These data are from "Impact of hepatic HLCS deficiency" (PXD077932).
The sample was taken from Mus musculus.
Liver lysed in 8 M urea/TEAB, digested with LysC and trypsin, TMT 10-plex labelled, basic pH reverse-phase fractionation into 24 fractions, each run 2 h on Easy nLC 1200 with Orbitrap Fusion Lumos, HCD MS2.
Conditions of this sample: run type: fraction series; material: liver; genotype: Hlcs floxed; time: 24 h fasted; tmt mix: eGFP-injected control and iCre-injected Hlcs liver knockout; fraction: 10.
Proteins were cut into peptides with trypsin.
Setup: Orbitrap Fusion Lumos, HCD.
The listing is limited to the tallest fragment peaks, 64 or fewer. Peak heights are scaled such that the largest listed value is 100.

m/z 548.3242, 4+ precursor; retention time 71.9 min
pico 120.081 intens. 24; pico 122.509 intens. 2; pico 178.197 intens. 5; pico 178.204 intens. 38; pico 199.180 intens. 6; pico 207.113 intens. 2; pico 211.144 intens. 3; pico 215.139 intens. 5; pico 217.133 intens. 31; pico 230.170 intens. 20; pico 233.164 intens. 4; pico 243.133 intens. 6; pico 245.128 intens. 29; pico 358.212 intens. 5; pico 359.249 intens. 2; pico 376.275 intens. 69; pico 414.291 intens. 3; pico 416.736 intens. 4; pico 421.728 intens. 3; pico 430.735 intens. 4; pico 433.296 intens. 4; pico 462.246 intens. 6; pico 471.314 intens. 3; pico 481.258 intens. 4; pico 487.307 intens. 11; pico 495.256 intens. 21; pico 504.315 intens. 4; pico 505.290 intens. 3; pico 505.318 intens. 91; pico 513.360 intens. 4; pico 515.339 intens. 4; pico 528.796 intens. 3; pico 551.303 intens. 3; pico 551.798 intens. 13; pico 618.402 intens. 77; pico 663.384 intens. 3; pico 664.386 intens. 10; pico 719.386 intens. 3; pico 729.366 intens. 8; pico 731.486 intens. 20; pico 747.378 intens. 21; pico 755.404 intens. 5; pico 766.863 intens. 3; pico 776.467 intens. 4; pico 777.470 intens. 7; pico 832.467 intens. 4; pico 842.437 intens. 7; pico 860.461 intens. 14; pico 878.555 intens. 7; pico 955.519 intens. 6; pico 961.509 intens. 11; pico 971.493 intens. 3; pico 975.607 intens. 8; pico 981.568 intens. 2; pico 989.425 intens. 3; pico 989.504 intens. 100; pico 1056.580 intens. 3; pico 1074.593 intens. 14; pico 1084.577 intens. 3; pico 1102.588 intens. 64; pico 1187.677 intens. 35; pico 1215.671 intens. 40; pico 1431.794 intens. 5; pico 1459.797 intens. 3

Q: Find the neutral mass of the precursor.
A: First m/z − 1.00728, then × 4: 2189.268 Da.

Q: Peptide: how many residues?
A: 17 residues.

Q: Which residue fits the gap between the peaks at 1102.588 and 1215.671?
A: Peak-to-peak difference 113.083; matches leucine or isoleucine (L/I), residue mass 113.084.

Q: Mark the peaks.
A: {"b9": 989.50, "y2": 505.32, "y3": 618.40, "y1": 376.28, "b10": 1102.59, "b11": 1215.67, "a11": 1187.68, "internal PF-CO": 217.13, "internal PF": 245.13, "immonium F": 120.08, "b7": 747.38, "b9++": 495.26, "intact tag": 230.17, "y4": 731.49, "b8": 860.46, "a10": 1074.59, "b10++": 551.80, "a9": 961.51, "y2-H2O": 487.31, "y6": 975.61, "b7-H2O": 729.37, "y5": 878.56, "b4": 462.25, "internal IE": 243.13, "internal TI": 215.14, "a13": 1431.79, "internal IPF": 358.21, "a8": 832.47, "b8++": 430.74, "a7": 719.39, "b10-H2O": 1084.58, "b8-H2O++": 421.73, "internal IP": 211.14, "b9-H2O": 971.49, "b13": 1459.80, "a2": 207.11, "y1-NH3": 359.25}

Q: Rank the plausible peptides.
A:
* FSARPSTIELIPFIIEK[+229.1629], 99%

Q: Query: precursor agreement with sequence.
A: By calculation the m/z is 548.3238, which means an error of +0.6 ppm.

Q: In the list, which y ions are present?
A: y1, y2, y3, y4, y5 and y6.

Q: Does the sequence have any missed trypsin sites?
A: The peptide contains none.

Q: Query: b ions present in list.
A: b4, b7, b8, b9, b10, b11 and b13.